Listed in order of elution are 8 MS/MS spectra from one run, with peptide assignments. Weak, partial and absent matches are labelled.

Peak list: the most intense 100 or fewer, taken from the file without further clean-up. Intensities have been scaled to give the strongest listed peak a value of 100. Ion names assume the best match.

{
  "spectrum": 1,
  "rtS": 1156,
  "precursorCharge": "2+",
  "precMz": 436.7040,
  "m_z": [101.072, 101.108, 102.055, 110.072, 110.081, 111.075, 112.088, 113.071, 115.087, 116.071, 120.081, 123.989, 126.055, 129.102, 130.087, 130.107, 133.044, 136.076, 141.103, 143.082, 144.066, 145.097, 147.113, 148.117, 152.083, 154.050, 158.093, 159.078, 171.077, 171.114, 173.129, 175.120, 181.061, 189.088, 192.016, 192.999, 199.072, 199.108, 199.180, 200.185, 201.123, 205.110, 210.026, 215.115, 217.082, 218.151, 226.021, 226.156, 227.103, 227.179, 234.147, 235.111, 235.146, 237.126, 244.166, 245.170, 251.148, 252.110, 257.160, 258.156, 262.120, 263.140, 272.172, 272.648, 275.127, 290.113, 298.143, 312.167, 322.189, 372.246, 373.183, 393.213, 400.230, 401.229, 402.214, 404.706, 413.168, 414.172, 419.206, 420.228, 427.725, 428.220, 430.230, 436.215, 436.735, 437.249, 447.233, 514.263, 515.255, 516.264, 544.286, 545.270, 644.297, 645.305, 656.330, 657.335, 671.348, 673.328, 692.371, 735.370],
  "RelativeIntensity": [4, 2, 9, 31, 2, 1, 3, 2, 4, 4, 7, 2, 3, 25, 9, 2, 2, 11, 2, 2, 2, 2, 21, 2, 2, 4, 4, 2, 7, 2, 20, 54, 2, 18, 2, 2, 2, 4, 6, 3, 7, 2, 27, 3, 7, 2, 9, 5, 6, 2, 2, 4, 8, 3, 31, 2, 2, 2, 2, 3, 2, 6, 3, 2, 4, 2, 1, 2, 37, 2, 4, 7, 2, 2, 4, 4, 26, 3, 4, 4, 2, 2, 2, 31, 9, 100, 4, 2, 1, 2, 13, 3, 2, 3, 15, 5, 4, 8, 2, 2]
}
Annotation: immonium K 101.108; immonium E 102.055; y1-H2O+ 129.102; y1-NH3+ 130.087; y1-H2O+ isotope 130.107; y1+ 147.113; y1+ isotope 148.117; a2+ 189.088; b2-H2O+ 199.072; b2+ 217.082; y2-H2O+ 226.156; y2+ 244.166; y2+ isotope 245.170; y4+ 430.230; y6+ 656.330; y6+ isotope 657.335
Ranking:
- SEPEADPK [favoured, 70%]

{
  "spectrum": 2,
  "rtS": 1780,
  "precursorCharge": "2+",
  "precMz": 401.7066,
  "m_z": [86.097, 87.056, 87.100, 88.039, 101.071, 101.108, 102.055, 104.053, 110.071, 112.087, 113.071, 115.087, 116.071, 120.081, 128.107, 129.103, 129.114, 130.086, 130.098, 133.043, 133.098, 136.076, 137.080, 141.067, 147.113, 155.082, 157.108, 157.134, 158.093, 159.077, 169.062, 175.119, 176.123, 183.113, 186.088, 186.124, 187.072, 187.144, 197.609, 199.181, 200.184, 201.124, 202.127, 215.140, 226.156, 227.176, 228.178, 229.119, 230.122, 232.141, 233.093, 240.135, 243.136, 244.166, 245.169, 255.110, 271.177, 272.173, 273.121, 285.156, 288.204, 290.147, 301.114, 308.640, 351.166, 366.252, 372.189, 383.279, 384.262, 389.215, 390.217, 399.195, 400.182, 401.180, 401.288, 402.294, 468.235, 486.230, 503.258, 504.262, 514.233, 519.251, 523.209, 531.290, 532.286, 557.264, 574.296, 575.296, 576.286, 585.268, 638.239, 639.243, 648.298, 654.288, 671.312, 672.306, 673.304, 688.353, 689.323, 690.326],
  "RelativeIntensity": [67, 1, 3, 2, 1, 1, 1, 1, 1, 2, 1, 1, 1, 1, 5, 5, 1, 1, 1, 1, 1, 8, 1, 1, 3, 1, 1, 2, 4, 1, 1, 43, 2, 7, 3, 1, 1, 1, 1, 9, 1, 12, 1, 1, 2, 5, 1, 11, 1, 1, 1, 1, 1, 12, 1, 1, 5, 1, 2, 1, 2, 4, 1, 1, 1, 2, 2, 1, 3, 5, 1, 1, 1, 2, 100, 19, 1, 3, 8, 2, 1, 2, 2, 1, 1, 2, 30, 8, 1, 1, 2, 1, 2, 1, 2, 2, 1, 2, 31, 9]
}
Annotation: immonium L/I 86.097; immonium N 87.056; immonium L/I isotope 87.100; immonium D 88.039; immonium R-NH3 112.087; immonium R 129.114; y1-H2O+ 157.108; y1-NH3+ 158.093; int DA-CO 159.077; y1+ 175.119; y1+ isotope 176.123; int AN 186.088; int DA 187.072; a2+ 201.124; a2+ isotope 202.127; b2+ 229.119; b2+ isotope 230.122; y2-NH3+ 273.121; int ANV 285.156; y2+ 290.147; int DAN 301.114; y3-NH3+ 372.189; y3+ 389.215; y3+ isotope 390.217; int DANV 400.182; y4-NH3+ 486.230; y4+ 503.258; y4+ isotope 504.262; y5-NH3+ 557.264; y5+ 574.296; y5+ isotope 575.296; y6-H2O+ 671.312; y6+ 689.323; y6+ isotope 690.326
Ranking:
- LDANVDR [secure, 98%]
Modifications: none; Chemical formula: C32H55N11O13; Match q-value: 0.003

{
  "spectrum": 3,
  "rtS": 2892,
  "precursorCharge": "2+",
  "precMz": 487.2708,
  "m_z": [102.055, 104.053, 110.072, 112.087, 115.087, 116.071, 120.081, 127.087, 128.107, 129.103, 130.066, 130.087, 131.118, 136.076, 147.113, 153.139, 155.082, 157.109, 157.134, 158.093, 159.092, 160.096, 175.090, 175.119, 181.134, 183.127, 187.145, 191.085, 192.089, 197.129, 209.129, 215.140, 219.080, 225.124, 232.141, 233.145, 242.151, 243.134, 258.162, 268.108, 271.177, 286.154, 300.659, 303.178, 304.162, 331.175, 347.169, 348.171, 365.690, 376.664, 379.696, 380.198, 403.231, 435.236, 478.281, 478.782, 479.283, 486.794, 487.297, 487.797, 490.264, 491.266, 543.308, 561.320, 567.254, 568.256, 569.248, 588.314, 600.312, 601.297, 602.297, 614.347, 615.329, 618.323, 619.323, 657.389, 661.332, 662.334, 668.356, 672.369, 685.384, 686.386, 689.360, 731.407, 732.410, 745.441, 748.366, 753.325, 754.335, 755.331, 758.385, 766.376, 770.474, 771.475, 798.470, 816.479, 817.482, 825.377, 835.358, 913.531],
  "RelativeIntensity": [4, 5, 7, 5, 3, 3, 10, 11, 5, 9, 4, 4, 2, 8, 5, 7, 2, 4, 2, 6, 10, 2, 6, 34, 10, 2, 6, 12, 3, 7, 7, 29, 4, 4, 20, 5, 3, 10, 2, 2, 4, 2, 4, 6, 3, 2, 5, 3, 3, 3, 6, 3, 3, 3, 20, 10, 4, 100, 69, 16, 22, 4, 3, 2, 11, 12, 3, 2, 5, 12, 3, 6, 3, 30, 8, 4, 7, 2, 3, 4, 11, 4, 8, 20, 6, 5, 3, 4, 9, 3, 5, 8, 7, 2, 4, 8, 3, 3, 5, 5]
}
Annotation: a1+ 102.055; immonium R-NH3 112.087; y1-H2O+ 157.109; y1-NH3+ 158.093; y1+ 175.119; a2+ 215.140; b2-H2O+ 225.124; b2+ 243.134; y2-H2O+ 286.154; y5-H2O++ 300.659; y2+ 304.162; y3+ 403.231; y4+ 490.264; y4+ isotope 491.266; y5-H2O+ 600.312; y5-NH3+ 601.297; y5-NH3+ isotope 602.297; y5+ 618.323; y5+ isotope 619.323; y6+ 731.407; y6+ isotope 732.410
Ranking:
- ELIQSVER [probable, 95%]
Modifications: none; Chemical formula: C41H72N12O15; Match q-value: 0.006; Species: Bombyx mori
Apparently also in the isolation window: RAALMAAIR, charge 2, m/z 486.79; its peaks: b5+ 543.308; y5+ 561.320; b6+ 614.347; b7+ 685.384; y7+ 745.441; b8+ 798.470; y8+ 816.479

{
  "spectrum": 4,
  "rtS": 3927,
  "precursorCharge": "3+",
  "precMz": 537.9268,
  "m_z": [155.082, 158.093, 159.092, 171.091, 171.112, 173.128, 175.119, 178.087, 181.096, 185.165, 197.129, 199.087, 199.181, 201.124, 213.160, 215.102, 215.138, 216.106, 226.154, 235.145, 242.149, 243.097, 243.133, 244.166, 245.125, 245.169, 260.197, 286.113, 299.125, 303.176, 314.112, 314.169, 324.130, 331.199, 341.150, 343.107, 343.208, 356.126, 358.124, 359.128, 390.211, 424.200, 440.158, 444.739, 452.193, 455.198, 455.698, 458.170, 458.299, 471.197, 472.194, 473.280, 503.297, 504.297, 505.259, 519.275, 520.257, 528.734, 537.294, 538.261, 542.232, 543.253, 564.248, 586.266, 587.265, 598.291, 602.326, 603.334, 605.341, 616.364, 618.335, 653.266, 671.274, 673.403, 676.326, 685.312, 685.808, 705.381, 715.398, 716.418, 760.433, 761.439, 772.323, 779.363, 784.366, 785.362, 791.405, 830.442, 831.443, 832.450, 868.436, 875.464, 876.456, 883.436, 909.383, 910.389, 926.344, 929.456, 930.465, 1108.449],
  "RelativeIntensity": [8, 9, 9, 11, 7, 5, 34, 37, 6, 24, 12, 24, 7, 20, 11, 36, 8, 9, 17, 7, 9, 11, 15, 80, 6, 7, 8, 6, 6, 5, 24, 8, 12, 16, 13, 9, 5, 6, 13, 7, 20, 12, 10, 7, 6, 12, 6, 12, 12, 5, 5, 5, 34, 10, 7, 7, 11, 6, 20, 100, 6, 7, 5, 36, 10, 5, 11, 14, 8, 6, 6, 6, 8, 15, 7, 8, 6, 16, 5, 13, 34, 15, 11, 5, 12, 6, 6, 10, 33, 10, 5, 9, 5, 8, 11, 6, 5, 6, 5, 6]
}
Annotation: none
Ranking: unknown

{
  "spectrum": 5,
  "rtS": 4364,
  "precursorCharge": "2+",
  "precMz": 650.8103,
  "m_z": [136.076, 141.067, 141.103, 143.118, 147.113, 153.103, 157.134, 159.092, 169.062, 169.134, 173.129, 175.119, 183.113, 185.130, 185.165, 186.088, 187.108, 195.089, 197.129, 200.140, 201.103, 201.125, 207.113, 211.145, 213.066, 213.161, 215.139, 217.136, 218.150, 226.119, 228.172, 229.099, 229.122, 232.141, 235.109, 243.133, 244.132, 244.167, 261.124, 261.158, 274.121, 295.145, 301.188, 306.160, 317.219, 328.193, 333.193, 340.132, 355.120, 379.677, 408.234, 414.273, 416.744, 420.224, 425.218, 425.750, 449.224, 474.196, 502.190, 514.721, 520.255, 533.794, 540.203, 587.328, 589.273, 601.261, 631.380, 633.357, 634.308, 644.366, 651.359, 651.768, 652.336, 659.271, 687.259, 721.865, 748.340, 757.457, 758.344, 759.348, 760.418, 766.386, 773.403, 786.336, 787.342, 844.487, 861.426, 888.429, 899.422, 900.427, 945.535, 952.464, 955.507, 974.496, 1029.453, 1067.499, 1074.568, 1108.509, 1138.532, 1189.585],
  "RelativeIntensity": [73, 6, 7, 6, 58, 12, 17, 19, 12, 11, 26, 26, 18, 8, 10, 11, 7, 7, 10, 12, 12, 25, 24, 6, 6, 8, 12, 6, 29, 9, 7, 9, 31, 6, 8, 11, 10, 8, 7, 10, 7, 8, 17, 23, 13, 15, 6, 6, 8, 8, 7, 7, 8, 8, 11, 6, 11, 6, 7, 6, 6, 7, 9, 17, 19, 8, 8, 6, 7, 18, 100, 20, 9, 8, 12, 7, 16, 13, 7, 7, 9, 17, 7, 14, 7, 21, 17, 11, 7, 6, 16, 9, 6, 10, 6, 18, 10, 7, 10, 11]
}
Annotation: none
Ranking: not identified

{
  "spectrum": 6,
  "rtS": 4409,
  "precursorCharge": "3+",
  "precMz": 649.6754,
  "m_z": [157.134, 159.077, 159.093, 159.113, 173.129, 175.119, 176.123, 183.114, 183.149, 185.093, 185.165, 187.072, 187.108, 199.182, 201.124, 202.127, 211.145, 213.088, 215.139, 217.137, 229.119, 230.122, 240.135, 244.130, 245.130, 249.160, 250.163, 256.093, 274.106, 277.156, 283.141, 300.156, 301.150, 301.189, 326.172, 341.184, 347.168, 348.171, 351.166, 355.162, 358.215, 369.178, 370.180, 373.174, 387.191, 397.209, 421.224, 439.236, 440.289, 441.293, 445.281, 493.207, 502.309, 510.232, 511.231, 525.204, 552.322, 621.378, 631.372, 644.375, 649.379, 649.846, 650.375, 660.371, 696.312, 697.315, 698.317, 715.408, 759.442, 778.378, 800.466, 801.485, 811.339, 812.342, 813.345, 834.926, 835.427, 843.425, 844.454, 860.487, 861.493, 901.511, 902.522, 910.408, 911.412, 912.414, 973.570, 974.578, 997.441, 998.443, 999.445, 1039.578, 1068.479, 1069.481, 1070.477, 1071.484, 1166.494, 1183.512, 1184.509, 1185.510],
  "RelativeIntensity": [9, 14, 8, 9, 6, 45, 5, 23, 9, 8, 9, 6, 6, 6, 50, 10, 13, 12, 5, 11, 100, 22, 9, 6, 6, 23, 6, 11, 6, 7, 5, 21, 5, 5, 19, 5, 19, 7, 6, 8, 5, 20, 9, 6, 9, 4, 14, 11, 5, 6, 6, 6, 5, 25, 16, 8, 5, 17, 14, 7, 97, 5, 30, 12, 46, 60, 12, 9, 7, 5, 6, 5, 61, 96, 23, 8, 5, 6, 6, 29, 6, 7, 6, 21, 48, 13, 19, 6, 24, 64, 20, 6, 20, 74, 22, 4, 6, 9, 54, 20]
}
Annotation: y2-NH3+ 201.124; y2-NH3+ isotope 202.127; b3+ 244.130; y4+ 445.281; y6+ 644.375; y7+ 715.408; b8+ 843.425
Ranking:
- SGVVEKQDFELAAQNIAK [uncertain, 40%]
Apparently also in the isolation window: LDASVDWYGDR, charge 2, m/z 648.80; its peaks: y1+ 175.119; b2+ 229.119; b3+ 300.156; y3+ 347.168; b4+ 387.191; y4+ 510.232; y5+ 696.312; y6+ 811.339; y7+ 910.408; y8+ 997.441; y9+ 1068.479; y10+ 1183.512

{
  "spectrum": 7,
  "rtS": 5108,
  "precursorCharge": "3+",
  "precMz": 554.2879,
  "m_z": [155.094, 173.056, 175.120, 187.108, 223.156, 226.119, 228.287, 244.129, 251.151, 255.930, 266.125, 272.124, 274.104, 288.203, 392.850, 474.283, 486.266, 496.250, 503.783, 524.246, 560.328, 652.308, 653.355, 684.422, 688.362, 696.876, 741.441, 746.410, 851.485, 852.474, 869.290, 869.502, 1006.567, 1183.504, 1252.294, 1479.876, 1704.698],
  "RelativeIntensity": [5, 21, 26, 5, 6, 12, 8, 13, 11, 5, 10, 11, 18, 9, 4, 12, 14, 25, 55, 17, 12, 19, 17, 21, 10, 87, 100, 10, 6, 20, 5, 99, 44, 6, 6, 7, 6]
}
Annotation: none
Ranking: none found

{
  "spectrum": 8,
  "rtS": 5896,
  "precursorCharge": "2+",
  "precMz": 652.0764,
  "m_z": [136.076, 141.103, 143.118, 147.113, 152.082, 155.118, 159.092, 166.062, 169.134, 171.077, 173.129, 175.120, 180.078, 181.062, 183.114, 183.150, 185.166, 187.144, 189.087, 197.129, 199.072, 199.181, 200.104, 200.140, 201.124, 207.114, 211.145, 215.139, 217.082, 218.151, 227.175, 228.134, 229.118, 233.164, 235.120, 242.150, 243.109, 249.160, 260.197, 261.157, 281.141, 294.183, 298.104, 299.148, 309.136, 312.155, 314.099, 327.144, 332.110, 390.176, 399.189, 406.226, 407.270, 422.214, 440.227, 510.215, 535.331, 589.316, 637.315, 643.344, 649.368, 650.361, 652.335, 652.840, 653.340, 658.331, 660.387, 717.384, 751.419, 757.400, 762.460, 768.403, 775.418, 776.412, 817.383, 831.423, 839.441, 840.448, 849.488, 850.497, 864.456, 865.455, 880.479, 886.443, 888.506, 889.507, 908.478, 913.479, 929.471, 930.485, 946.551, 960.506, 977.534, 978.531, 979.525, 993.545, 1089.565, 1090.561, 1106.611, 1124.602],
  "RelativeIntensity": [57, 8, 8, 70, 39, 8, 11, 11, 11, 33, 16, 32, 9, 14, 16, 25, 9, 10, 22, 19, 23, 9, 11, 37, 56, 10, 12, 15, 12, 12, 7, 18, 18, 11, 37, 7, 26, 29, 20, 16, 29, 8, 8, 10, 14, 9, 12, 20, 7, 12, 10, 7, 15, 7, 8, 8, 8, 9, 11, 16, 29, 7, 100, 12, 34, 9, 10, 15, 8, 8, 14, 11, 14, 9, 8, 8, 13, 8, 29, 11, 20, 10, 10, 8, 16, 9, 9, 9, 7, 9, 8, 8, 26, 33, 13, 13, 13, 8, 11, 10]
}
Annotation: none
Ranking: unidentified

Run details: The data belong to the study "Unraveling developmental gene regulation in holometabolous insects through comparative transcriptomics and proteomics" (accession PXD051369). The material is from Bombyx mori. The protein sample was treated with trypsin for digestion. Spectra were recorded on Orbitrap Exploris 480 using HCD fragmentation.